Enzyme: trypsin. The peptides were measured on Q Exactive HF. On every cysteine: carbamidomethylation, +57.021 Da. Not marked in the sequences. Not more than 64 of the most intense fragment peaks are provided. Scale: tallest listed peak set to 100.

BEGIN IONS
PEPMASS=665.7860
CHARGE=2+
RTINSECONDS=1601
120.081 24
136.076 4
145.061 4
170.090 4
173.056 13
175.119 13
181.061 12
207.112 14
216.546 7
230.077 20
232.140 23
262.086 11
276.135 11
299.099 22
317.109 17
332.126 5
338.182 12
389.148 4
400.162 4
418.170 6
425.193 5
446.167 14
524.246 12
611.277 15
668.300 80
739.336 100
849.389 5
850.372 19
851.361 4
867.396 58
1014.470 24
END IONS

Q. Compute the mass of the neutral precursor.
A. The expression (m/z − 1.00728) × 2 evaluates to 1329.557 Da.

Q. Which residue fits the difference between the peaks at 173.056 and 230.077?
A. The distance between the peaks is 57.021, which fits the residue mass of glycine (G), 57.021.

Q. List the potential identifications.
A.
1. DGGSFQAGSYEGR (0.99)

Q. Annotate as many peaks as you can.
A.
120.08,immonium F
136.08,immonium Y
145.06,a2
173.06,b2
175.12,y1
230.08,b3
232.14,y2
276.14,int(FQ)
299.10,b4-H2O
317.11,b4
425.19,y8-H2O++
446.17,b5-H2O
524.25,y4
611.28,y5
668.30,y6
739.34,y7
849.39,y8-H2O
850.37,y8-NH3
867.40,y8
1014.47,y9

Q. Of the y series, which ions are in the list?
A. y1, y2, y4, y5, y6, y7, y8 and y9.

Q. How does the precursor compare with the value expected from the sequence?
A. The mass error is -0.8 ppm, as the calculated m/z is 665.7866.

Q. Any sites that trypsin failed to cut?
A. None were missed.